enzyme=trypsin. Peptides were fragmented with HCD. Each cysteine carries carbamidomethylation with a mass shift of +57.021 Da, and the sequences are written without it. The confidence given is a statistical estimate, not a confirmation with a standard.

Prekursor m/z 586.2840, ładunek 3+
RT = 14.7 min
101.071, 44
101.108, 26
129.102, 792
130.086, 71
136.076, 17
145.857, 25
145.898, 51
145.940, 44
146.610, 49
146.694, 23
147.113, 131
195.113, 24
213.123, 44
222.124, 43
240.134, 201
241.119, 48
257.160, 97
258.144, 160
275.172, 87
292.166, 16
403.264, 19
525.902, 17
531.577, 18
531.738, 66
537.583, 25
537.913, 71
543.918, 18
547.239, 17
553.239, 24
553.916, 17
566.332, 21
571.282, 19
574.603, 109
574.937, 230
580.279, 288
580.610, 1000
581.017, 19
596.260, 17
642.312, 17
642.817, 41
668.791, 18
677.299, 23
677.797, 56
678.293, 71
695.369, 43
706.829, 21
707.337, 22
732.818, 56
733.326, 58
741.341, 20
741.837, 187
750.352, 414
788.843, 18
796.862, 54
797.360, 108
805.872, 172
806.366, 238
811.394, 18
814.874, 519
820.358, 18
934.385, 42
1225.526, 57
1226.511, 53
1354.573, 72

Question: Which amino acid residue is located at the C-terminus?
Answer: It is lysine (K).

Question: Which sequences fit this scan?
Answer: KESETSREDEYKQK
Conf.: 99%

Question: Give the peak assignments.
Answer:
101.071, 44 Imm-Q
101.108, 26 a1
129.102, 792 y1-H2O
130.086, 71 y1-NH3
136.076, 17 Imm-Y
145.857, 25 unassigned
145.898, 51 unassigned
145.940, 44 unassigned
146.610, 49 unassigned
146.694, 23 unassigned
147.113, 131 y1
195.113, 24 unassigned
213.123, 44 unassigned
222.124, 43 unassigned
240.134, 201 b2-H2O
241.119, 48 b2-NH3
257.160, 97 y2-H2O
258.144, 160 b2
275.172, 87 y2
292.166, 16 internal YK
403.264, 19 y3
525.902, 17 unassigned
531.577, 18 unassigned
531.738, 66 b9++
537.583, 25 unassigned
537.913, 71 unassigned
543.918, 18 unassigned
547.239, 17 unassigned
553.239, 24 unassigned
553.916, 17 unassigned
566.332, 21 y4
571.282, 19 unassigned
574.603, 109 unassigned
574.937, 230 unassigned
580.279, 288 precursor-H2O+++
580.610, 1000 precursor-NH3+++
581.017, 19 unassigned
596.260, 17 b10++
642.312, 17 y10++
642.817, 41 unassigned
668.791, 18 b11-H2O++
677.299, 23 unassigned
677.797, 56 b11++
678.293, 71 b11++ M+1
695.369, 43 y5
706.829, 21 y11++
707.337, 22 unassigned
732.818, 56 unassigned
733.326, 58 b12-NH3++
741.341, 20 y12-H2O++
741.837, 187 b12++
750.352, 414 y12++
788.843, 18 unassigned
796.862, 54 b13-H2O++
797.360, 108 b13-NH3++
805.872, 172 b13++
806.366, 238 y13-NH3++
811.394, 18 unassigned
814.874, 519 y13++
820.358, 18 unassigned
934.385, 42 unassigned
1225.526, 57 unassigned
1226.511, 53 unassigned
1354.573, 72 b11

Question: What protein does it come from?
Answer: Protein phosphatase 1 regulatory subunit 12A (PPP1R12A, O14974), residues 744 to 757.